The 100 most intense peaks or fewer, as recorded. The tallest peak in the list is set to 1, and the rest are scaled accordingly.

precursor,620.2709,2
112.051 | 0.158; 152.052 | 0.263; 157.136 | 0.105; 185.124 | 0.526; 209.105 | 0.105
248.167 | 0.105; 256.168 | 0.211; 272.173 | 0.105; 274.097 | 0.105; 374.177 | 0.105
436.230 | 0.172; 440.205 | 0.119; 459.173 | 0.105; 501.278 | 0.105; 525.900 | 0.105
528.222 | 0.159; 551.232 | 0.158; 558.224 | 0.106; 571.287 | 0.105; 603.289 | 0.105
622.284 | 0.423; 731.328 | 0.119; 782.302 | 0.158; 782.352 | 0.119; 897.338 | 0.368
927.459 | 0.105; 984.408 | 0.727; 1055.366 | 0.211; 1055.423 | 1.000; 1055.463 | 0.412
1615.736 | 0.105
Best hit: AIASDC(cam)ADGMTK
Chance of being right: 99%
Mass error: +0.1 ppm | Backbone bonds with an ion: 6 of 11 | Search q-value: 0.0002 | Source protein: Dihydrolipoyl dehydrogenase (lpdA, P0A9P2) | Protein positions: 387-398 | Protein's organism: Escherichia coli | Precursor neutral mass: 1238.527 Da | Residues the ladder does not order: A1-I2, A7-D8, G9-K12
Explained peaks:
436.230 y4
622.284 y6
782.302 y7
897.338 y8
1055.423 y10
528.222 y10++
256.168 b3
157.136 a2

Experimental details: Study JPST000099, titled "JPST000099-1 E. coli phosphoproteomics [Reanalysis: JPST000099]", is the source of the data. Species sampled: Escherichia coli. Recorded for this sample: extract: phosphopeptide enrichment. Proteolytic enzyme: trypsin. Instrument: TripleTOF 5600.